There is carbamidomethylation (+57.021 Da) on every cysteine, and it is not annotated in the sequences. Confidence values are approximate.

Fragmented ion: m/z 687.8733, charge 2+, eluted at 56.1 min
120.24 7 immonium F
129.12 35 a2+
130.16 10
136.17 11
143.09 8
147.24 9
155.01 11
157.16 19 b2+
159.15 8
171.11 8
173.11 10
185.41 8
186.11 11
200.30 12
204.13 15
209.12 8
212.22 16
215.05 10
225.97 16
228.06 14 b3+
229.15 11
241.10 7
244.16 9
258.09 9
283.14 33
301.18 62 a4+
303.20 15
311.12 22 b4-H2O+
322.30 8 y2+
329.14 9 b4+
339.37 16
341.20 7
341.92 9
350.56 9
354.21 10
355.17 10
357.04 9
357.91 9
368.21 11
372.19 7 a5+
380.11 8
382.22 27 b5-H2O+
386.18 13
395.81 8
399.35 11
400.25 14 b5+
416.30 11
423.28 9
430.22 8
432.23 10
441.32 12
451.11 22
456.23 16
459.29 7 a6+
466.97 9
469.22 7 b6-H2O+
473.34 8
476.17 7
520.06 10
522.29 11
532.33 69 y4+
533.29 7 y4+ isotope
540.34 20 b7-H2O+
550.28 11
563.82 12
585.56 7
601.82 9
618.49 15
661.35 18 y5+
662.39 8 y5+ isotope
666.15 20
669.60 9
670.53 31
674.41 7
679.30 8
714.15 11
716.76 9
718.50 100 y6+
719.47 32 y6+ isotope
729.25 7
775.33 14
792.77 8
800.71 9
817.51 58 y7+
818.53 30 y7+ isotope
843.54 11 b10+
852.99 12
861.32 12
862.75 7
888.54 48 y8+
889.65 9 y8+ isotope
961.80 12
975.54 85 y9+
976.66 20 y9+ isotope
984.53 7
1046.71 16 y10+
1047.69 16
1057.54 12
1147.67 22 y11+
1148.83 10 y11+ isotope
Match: VGATASAVGEPLFR
P(correct): 99%
PTMs: none
Calculated mass: 1373.7303 Da
Precursor mass error: +1.3 ppm
Share of listed intensity explained: 51%
Backbone bonds with an ion: 10 of 13

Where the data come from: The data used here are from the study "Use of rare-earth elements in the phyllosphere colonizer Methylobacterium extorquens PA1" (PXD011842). Sample: Methylorubrum extorquens PA1. The sample: strain: PA1; material: bacterial cells. For digestion, trypsin was used. Note that the data were acquired on Orbitrap Fusion with HCD fragmentation. MS2 resolution: low (0.5 m/z tolerance).